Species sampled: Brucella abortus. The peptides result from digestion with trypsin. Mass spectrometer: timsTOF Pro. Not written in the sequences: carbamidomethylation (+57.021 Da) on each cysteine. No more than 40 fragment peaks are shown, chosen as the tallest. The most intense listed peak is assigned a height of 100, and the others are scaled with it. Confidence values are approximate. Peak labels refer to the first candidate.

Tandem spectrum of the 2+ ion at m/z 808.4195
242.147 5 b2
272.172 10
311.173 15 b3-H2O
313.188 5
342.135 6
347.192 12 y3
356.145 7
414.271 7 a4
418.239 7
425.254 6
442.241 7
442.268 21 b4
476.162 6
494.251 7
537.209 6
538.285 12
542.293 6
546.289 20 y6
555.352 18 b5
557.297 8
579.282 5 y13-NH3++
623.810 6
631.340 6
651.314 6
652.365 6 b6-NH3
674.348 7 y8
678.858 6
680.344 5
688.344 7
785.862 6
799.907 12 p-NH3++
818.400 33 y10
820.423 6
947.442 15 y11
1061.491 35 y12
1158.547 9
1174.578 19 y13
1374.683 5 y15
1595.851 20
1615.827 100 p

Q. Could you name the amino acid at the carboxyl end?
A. Lysine (K).

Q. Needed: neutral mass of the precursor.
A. The calculation (m/z − 1.00728) × 2 returns 1614.824 Da.

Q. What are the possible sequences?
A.
1. LQSLLNEGSGAGAAAEK (high, 99%)

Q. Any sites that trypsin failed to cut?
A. None present.

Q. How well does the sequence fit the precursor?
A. Theoretical m/z = 808.4179, thus error = +1.9 ppm.